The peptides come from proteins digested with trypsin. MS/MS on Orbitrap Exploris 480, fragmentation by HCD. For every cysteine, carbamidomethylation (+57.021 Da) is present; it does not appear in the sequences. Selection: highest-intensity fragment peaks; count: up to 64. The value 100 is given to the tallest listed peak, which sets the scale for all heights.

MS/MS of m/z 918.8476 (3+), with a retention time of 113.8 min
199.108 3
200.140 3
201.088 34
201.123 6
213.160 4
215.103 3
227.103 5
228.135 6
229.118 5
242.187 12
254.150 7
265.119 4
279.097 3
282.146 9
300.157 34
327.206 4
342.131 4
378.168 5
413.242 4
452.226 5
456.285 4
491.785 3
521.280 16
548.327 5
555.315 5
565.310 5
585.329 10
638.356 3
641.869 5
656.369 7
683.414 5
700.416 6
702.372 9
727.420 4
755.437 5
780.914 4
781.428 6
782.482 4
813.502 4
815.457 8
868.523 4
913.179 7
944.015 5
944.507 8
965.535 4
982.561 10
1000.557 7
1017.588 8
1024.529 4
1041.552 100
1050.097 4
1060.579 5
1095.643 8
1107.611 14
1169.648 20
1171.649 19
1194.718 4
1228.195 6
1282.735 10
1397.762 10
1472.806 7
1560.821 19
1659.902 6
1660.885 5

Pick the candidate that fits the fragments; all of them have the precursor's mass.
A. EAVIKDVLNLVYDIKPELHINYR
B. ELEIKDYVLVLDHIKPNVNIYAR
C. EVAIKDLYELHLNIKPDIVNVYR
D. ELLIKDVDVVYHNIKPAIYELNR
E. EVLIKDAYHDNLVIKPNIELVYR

Choice A, EAVIKDVLNLVYDIKPELHINYR. Matches among the b and y ions: 33 for A, 0 for B, 8 for C, 0 for D and 1 for E.

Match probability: 99%
Marked peaks:
  199.108 internal PE-CO
  200.140 internal LN-CO
  201.088 b2
  201.123 internal DI-CO
  213.160 internal VI
  215.103 internal DV
  227.103 internal PE
  228.135 internal LN
  229.118 internal DI
  242.187 internal IK
  279.097 internal YD
  282.146 b3-H2O
  300.157 b3
  327.206 internal VLN
  378.168 internal VYD
  413.242 b4
  452.226 y3
  456.285 internal VIKD
  491.785 b9++
  521.280 y8++
  548.327 b10++
  565.310 y4
  585.329 y9++
  638.356 b6-H2O
  641.869 y10++
  656.369 b6
  702.372 y5
  755.437 b7
  780.914 y12++
  815.457 y6
  868.523 b8
  913.179 p-NH3+++
  944.015 y15++
  944.507 y7
  965.535 b9-NH3
  982.561 b9
  1000.557 y16++
  1024.529 y8-NH3
  1041.552 y8
  1050.097 y17++
  1095.643 b10
  1107.611 y18++
  1169.648 y9
  1171.649 y19++
  1194.718 b11
  1228.195 y20++
  1282.735 y10
  1397.762 y11
  1472.806 b13
  1560.821 y12
  1659.902 y13